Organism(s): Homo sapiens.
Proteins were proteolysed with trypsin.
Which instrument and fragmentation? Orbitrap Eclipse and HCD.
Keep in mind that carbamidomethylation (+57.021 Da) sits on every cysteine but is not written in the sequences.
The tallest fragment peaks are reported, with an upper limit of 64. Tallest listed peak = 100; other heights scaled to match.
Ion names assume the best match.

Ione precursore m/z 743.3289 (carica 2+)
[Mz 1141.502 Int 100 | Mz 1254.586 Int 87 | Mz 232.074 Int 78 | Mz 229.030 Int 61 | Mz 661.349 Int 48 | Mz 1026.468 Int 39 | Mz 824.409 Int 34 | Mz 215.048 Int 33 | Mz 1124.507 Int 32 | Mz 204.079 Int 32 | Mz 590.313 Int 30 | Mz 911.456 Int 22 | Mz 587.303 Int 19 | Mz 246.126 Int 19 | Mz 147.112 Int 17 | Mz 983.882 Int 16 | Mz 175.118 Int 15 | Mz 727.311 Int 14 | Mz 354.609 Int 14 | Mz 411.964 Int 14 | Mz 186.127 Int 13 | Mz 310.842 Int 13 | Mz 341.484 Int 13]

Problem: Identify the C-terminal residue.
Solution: Lysine, i.e. K.

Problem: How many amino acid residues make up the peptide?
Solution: Length: 14 residues.

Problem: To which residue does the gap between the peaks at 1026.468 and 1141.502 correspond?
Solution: Between the peaks lies a gap of 115.034, matching aspartate (D), for which the residue mass is 115.027.

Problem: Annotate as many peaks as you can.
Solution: [(147.112, "y1"), (590.313, "y6"), (661.349, "y7"), (824.409, "y8"), (911.456, "y9"), (1026.468, "y10"), (1141.502, "y11"), (1254.586, "y12"), (232.074, "b2"), (204.079, "a2")]

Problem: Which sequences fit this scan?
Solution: ACLDDSYASGEGLK, confident